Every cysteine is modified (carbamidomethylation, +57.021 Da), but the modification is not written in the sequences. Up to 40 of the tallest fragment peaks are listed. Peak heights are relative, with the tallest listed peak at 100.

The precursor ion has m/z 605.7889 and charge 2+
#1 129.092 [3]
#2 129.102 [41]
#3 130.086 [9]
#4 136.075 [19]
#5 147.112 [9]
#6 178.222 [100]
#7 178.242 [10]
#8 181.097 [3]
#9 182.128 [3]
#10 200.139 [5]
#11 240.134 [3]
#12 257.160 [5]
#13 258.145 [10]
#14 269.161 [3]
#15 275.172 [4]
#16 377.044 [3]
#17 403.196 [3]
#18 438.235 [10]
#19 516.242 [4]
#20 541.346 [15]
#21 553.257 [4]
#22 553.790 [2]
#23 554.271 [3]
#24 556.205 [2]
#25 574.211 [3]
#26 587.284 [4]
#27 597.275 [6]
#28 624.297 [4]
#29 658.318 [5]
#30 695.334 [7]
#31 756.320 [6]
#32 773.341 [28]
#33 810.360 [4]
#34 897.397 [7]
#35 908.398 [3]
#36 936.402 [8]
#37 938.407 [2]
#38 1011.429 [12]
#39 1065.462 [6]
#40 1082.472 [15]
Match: KANSDAADYQK
Confidence: firm, 99%
Molecular formula: C50H79N15O20; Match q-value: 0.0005; Peptide ends: one end was not made by the enzyme; Order not shown by the fragments: none
Fragment matches: 147.112 y1, 275.172 y2, 438.235 y3, 553.257 y4, 624.297 y5, 695.334 y6, 810.360 y7, 897.397 y8, 1011.429 y9, 1082.472 y10, 200.139 b2, 516.242 b5, 587.284 b6, 658.318 b7, 773.341 b8, 936.402 b9, 129.102 y1-18, 130.086 y1-17, 257.160 y2-18, 258.145 y2-17, 182.128 b2-18, 756.320 b8-17, 597.275 parent-17^2+, 136.075 immonium Y

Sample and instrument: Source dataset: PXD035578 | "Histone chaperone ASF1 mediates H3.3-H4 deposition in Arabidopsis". Derived from Arabidopsis thaliana. Co-immunoprecipitation of epitope-tagged ASF1 from young inflorescences; urea digestion with Lys-C and trypsin; C18 desalting; 140 min nano-LC gradient on an in-house ReproSil C18 column; Orbitrap Fusion/Lumos MS/MS. The sample: strain: Col-0; method: IP-MS, 140 min gradient, Orbitrap. The protease here was trypsin. Fragmented by HCD.